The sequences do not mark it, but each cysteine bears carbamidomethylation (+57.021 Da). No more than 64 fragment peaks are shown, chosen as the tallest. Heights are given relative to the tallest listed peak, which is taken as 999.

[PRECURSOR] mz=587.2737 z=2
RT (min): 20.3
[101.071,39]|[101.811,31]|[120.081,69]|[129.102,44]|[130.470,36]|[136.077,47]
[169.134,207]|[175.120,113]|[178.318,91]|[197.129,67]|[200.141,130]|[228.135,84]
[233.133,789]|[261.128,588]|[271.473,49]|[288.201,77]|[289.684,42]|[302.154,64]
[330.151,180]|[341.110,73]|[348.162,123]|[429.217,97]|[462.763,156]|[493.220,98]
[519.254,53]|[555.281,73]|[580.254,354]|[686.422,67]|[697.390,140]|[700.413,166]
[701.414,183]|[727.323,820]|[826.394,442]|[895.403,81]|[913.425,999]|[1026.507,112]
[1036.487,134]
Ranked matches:
1. M(+15.99)LSVFSTCGR | 99%
PTMs: oxidation on M1
Calculated monoisotopic mass: 1172.5318 Da
Share of listed intensity explained: 71%
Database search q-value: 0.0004
Source protein: Protein HIRA (HIRA, P54198)
Residues: 756-765
Protein's organism: Homo sapiens
Observed mass: 1172.533 Da
Order taken from the database: T7-G9
Peak labels: F immonium = 120.081, y1 = 175.120, b2-CH4SO = 197.129, a2 = 233.133, b2 = 261.128, b3-H2O = 330.151, b3 = 348.162, b4-H2O = 429.217, y4 = 493.220, prec-CH4SO++ = 555.281, y5 = 580.254, y6 = 727.323, y7 = 826.394, y8 = 913.425, y9 = 1026.507

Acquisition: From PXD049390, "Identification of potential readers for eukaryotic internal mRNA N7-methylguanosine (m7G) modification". The sample was sourced from Homo sapiens. Cleaved with trypsin. Measured on Orbitrap Fusion Lumos.